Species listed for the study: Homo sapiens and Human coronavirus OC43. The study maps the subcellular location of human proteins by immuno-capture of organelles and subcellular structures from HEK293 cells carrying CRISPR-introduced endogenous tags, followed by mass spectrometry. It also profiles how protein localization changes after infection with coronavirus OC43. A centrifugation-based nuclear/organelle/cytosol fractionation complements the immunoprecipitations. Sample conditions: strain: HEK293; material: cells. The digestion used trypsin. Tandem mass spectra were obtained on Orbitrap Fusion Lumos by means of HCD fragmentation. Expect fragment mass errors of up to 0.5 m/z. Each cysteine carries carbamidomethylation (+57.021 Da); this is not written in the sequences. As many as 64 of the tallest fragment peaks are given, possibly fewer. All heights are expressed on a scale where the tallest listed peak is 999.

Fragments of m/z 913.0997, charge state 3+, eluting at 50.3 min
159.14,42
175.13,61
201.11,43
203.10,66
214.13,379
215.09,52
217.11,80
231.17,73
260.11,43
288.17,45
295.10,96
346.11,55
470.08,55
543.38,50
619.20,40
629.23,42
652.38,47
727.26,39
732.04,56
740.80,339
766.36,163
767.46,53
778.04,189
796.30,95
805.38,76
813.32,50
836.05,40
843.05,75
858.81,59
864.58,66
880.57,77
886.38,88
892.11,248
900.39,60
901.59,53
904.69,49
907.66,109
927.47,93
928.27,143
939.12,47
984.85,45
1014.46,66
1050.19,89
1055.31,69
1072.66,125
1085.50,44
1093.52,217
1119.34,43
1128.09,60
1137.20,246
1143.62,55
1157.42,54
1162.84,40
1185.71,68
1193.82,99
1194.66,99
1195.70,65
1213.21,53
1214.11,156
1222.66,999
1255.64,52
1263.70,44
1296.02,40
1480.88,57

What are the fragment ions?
{"b20-H2O+++": 740.80, "y15++": 892.11, "y19++": 1093.52, "y13++": 778.04, "y6": 766.36, "y21++": 1193.82, "b2": 295.10, "y21+++": 796.30, "y16++": 927.47, "y1": 175.13, "b16++": 900.39, "y6 isotope": 767.46, "y9++": 543.38, "y2": 288.17, "y9": 1085.50, "y5": 629.23}

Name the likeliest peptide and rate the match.
FM(+15.99)GNSSEDALDRELAFGDHELVIR
Est. probability: 0.99

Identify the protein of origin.
Sodium/hydrogen exchanger 6 (SLC9A6, Q92581, Homo sapiens), residues 652 to 675.

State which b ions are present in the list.
b2 and b16.

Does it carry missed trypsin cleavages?
Yes: after R12 (1 in all).